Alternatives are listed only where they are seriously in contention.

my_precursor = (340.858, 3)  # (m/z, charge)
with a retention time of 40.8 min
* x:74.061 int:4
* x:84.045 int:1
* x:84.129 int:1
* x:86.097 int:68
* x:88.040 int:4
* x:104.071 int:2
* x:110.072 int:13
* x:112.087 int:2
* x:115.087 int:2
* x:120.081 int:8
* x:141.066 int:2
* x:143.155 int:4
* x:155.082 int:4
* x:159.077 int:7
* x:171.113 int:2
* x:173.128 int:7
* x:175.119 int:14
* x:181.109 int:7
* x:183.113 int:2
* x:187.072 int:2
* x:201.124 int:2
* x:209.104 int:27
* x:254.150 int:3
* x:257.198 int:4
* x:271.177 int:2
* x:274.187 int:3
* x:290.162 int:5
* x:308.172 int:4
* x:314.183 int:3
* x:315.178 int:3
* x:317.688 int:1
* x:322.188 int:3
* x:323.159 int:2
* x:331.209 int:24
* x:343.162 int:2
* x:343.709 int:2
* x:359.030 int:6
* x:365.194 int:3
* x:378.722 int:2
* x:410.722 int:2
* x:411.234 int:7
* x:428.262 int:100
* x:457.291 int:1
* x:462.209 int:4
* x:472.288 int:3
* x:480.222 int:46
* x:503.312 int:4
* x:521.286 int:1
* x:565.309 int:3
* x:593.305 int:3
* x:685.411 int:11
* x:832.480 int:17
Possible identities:
#1 HAVGDIPGVR: confident, 99%
Mods: none
Calculated monoisotopic mass: 1019.5512 Da
Matched intensity: 77%
Cleavages seen: 8 of 9
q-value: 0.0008
Protein: Small ribosomal subunit protein uS12 (RPS23, P62266)
Residues: 110-119
Labelled peaks: immonium L/I 86.097, immonium D 88.040, immonium H 110.072, immonium R-NH3 112.087, internal PG 155.082, internal AV 171.113, y1 175.119, a2 181.109, b2 209.104, internal PGV 254.150, y5^2 271.177, y2 274.187, b3-H2O 290.162, b3 308.172, y3-NH3 314.183, y3 331.209, internal AVGD 343.162, b4 365.194, y4-NH3 411.234, y4 428.262, b5-H2O 462.209, b5 480.222, a6 565.309, b6 593.305

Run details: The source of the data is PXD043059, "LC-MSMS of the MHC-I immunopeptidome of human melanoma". Sample origin: Homo sapiens. Protease digestion: not performed. Instrument for these spectra: orbitrap.